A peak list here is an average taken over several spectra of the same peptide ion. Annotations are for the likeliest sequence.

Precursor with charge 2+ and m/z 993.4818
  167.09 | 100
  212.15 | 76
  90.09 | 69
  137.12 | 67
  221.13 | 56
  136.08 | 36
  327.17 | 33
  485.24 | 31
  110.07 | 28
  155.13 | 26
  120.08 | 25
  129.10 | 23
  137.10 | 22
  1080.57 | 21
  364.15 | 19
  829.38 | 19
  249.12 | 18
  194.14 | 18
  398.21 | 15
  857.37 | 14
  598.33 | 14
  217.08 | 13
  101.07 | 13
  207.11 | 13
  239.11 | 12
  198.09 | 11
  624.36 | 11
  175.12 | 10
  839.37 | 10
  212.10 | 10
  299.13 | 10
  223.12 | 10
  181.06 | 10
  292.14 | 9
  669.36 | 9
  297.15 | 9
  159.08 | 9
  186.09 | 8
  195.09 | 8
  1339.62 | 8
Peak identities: {"b2": 249.12, "b3": 364.15, "b7": 857.37, "b12": 1339.62, "y1-18": 129.10, "b7-18": 839.37, "a2": 221.13, "a7": 829.38, "immonium H": 110.07, "immonium F": 120.08}
Possible sequences:
1. TFDTPTH[Carbamidomethyl]PNSLALSAD[Carbamidomethyl]GK: possible, 60%

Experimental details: Species of origin: Escherichia coli. Fragmentation: HCD.